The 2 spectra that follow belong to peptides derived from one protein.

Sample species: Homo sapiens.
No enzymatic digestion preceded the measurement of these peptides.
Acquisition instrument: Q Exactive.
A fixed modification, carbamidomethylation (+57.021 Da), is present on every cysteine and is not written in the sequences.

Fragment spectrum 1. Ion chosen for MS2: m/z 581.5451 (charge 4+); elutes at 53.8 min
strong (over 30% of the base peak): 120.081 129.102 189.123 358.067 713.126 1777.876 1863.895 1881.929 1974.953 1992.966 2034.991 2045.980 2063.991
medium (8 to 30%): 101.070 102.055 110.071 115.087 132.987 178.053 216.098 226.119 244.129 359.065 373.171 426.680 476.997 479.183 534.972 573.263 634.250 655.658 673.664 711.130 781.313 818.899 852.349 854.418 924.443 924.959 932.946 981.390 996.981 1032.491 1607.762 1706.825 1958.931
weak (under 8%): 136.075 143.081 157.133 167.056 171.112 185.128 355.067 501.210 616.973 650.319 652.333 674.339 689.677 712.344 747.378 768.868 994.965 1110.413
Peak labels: 189.123 -> y2, 244.129 -> b2, 373.171 -> b3, 634.250 -> b5, 781.313 -> b6, 852.349 -> b7, 426.680 -> b7++, 981.390 -> b8, 1110.413 -> b9, 768.868 -> b13++, 1706.825 -> b15, 1777.876 -> b16, 932.946 -> b17++, 1992.966 -> b18, 996.981 -> b18++, 2063.991 -> b19, 1032.491 -> b19++, 712.344 -> b20+++, 171.112 -> y2-H2O, 226.119 -> b2-H2O, 924.443 -> b17-NH3++, 1974.953 -> b18-H2O, 2045.980 -> b19-H2O, 115.087 -> internal-AA-CO, 143.081 -> internal-AA, 157.133 -> internal-AL-CO, 185.128 -> internal-AL, 216.098 -> internal-SQ, 101.070 -> immonium Q, 102.055 -> immonium E, 120.081 -> immonium F
Peptide call: DKETCFAEEGKKLVAASQAALG
Match probability: 98%

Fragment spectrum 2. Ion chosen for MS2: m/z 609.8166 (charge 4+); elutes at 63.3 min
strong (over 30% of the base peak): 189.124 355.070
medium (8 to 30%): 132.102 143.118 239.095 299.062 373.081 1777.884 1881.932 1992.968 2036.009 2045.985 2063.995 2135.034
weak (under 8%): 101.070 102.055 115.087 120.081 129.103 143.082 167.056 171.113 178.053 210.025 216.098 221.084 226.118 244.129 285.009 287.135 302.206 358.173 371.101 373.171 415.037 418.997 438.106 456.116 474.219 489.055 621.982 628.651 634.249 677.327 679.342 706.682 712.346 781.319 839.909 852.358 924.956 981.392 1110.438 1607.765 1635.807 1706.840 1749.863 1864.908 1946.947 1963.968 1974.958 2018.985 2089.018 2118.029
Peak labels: 132.102 -> y1, 189.124 -> y2, 302.206 -> y3, 244.129 -> b2, 373.171 -> b3, 474.219 -> b4, 634.249 -> b5, 781.319 -> b6, 852.358 -> b7, 981.392 -> b8, 1110.438 -> b9, 1635.807 -> b14, 1706.840 -> b15, 1777.884 -> b16, 1864.908 -> b17, 1992.968 -> b18, 2063.995 -> b19, 2135.034 -> b20, 712.346 -> b20+++, 171.113 -> y2-H2O, 226.118 -> b2-H2O, 1974.958 -> b18-H2O, 2045.985 -> b19-H2O, 2118.029 -> b20-NH3, 2036.009 -> a19, 115.087 -> internal-AA-CO, 143.082 -> internal-AA, 216.098 -> internal-SQ, 287.135 -> internal-ASQ, 358.173 -> internal-AASQ, 101.070 -> immonium Q, 102.055 -> immonium E, 120.081 -> immonium F
Peptide call: DKETCFAEEGKKLVAASQAALGL
Match probability: 99%

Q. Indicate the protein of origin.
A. Albumin (ALB, P02768).

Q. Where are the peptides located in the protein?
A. DKETCFAEEGKKLVAASQAALG (587-608), DKETCFAEEGKKLVAASQAALGL (587-609).

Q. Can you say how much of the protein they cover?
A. Sequence coverage is 4% (23 of 609 residues).